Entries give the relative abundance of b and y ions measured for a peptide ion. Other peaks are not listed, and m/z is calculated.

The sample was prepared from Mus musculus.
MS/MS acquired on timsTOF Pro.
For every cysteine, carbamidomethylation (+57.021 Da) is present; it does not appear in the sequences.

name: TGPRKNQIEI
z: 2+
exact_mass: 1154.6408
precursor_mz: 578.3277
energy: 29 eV
data:
  374.229: 0.800  # y3
  412.230: 1.000  # b4
  540.325: 0.843  # b5
  654.368: 0.857  # b6
  782.427: 0.457  # b7
  895.511: 0.743  # b8
  900.526: 0.129  # y7
  997.579: 0.557  # y8
  1024.553: 0.500  # b9

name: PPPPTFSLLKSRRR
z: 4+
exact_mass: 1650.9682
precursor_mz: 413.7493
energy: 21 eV
data:
  351.728: 0.207  # y5++
  389.218: 0.076  # b4
  408.270: 0.153  # y6++
  464.812: 0.258  # y7++
  487.321: 0.072  # y3
  490.266: 0.149  # b5
  508.328: 1.000  # y8++
  574.353: 0.115  # y4
  581.862: 0.264  # y9++
  632.386: 0.149  # y10++
  637.334: 0.074  # b6
  680.912: 0.076  # y11++
  702.448: 0.097  # y5
  724.366: 0.077  # b7
  729.439: 0.034  # y12++
  837.451: 0.090  # b8

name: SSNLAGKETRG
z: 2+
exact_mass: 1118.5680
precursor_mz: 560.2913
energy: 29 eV
data:
  333.188: 0.303  # y3
  402.198: 0.254  # b4
  462.231: 0.394  # y4
  473.235: 0.344  # b5
  530.257: 0.156  # b6
  647.347: 0.533  # y6
  718.384: 0.549  # y7
  787.394: 0.197  # b8
  831.468: 1.000  # y8
  945.511: 0.451  # y9

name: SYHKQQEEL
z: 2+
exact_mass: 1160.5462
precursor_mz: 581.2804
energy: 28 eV
data:
  388.162: 0.923  # b3
  390.187: 0.560  # y3
  516.257: 0.189  # b4
  518.246: 0.552  # y4
  644.315: 0.364  # b5
  772.374: 0.825  # b6
  774.399: 0.531  # y6
  901.416: 1.000  # b7
  911.458: 0.140  # y7
  1030.459: 0.392  # b8

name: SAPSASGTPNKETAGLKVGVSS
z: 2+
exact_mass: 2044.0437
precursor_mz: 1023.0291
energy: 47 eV
data:
  343.161: 1.000  # b4
  501.230: 0.466  # b6
  558.252: 0.295  # b7
  576.335: 0.330  # y6
  659.299: 0.239  # b8
  746.441: 0.489  # y8
  817.478: 0.398  # y9

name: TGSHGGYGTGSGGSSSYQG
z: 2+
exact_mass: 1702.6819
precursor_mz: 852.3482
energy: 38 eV
data:
  367.161: 1.000  # y3
  440.189: 0.556  # b5
  454.193: 0.792  # y4
  497.210: 0.597  # b6
  541.225: 0.875  # y5
  628.257: 0.389  # y6
  660.274: 0.764  # b7
  685.279: 0.611  # y7
  717.295: 0.833  # b8
  742.300: 0.569  # y8
  818.343: 0.333  # b9
  829.332: 0.125  # y9
  886.354: 0.833  # y10
  962.396: 0.347  # b11
  1019.418: 0.292  # b12
  1044.423: 0.333  # y12

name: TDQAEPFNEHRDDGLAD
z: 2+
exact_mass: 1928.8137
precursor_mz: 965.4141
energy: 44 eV
data:
  345.140: 0.823  # b3
  416.178: 0.949  # b4
  545.220: 1.000  # b5
  642.273: 0.696  # b6
  761.342: 0.607  # y7
  1027.444: 0.114  # y9
  1032.427: 0.924  # b9

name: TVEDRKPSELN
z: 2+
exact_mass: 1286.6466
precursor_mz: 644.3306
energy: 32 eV
data:
  445.193: 0.900  # b4
  559.272: 0.600  # y5
  601.294: 1.000  # b5
  729.389: 0.700  # b6
  826.442: 0.450  # b7
  843.468: 0.363  # y7
  913.474: 0.112  # b8
  958.495: 0.538  # y8
  1042.516: 0.612  # b9
  1087.538: 0.712  # y9